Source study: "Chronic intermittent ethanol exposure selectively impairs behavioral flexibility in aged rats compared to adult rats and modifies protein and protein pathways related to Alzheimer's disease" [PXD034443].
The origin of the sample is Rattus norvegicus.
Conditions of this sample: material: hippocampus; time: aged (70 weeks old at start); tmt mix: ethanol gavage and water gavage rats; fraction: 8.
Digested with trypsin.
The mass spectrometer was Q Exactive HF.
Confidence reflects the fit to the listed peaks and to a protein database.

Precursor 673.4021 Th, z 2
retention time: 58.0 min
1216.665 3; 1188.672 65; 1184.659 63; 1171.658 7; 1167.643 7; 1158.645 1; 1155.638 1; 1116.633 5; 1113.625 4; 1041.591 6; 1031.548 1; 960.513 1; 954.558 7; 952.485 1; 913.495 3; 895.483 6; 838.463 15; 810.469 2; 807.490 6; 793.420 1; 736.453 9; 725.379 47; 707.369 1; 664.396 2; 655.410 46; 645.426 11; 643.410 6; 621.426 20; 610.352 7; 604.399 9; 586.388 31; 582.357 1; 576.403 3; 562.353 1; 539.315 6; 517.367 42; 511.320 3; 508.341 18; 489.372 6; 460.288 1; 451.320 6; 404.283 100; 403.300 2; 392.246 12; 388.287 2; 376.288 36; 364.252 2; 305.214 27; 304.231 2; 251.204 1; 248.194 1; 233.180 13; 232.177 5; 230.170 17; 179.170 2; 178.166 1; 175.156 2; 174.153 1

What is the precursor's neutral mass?
1344.790 Da, where the mass equals 2 times (m/z − 1.00728).

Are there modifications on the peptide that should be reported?
Yes, record a TMTpro tag on the N-terminus and a TMTpro tag on K7.

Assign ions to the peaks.
725.379 b4 | 305.214 intact tag | 621.426 y3 | 508.341 y2 | 838.463 b5 | 392.246 b1 | 604.399 y3-NH3 | 736.453 y4 | 610.352 b3 | 954.558 y6 | 895.483 b6 | 807.490 y5 | 539.315 b2 | 451.320 y1 | 511.320 a2 | 664.396 parent-H2O++ | 810.469 a5 | 364.252 a1 | 582.357 a3 | 707.369 b4-H2O

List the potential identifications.
(tmtpro)-SFADIGK(tmtpro)
Confidence: high, 99%

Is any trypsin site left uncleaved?
None.